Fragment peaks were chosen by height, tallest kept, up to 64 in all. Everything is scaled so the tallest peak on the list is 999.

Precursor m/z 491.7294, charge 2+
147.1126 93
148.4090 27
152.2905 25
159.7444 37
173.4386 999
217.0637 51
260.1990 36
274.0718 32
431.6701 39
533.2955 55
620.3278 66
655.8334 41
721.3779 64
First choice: M(+15.99)NTSGSEIK (99%)
Chemical formula: C38H67N11O17S | Monoisotopic mass: 981.4437 Da | Bonds covered: 5 of 8 | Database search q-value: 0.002 | Source protein: Ribose-phosphate pyrophosphokinase (prs, Q181B3) | Protein positions: 1-9 | Protein's organism: Clostridioides difficile | Precursor neutral mass: 981.444 Da | Residues the ladder does not order: M1-N2, G5-E7
Annotated peaks:
y1	147.1126
y2	260.1990
y5	533.2955
y6	620.3278
y7	721.3779

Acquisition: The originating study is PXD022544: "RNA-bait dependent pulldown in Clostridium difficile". The biological source of the sample is Clostridioides difficile 630. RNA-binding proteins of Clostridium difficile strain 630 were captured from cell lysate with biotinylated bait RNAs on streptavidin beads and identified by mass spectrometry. Recorded for this sample: strain: 630; material: cell lysate; extract: RNA-bait pull-down eluate (streptavidin beads). enzyme=trypsin. The peptide ions were fragmented by HCD; the mass spectrometer was Orbitrap Fusion.